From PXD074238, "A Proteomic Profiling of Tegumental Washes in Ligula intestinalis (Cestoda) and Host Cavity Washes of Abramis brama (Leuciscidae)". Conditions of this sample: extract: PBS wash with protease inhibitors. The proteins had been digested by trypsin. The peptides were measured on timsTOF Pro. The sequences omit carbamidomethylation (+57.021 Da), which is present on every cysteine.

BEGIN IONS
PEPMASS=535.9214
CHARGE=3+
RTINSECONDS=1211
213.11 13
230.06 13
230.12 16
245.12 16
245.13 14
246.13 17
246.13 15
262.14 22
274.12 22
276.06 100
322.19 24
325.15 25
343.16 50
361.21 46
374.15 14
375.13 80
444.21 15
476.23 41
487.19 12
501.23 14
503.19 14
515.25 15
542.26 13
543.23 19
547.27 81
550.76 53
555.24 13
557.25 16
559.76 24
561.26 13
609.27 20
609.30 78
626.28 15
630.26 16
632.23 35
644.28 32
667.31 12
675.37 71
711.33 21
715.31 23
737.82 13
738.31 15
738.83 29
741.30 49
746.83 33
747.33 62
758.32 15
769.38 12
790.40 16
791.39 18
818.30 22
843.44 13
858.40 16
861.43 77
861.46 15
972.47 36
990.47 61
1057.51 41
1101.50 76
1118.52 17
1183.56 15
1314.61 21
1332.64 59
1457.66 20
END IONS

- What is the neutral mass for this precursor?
  1604.742 Da, obtained as 3 × (m/z − 1.00728).

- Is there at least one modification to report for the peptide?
  None.

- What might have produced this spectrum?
  ICDVQEADKADVDK [0.99]

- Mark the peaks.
  262.14 (y2); 361.21 (y3); 476.23 (y4); 547.27 (y5); 675.37 (y6); 790.40 (y7); 861.43 (y8); 990.47 (y9); 1118.52 (y10); 559.76 (y10^2); 609.30 (y11^2); 1332.64 (y12); 746.83 (y13^2); 274.12 (b2); 245.12 (y2-17); 843.44 (y8-18); 972.47 (y9-18); 1101.50 (y10-17); 550.76 (y10-18^2); 1314.61 (y12-18); 737.82 (y13-18^2); 738.31 (y13-17^2); 557.25 (b10-17^2); 246.13 (a2); 276.06 (internal CD); 343.16 (internal DVQ); 375.13 (internal CDV); 444.21 (internal EADK); 503.19 (internal CDVQ)

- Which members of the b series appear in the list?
  b2.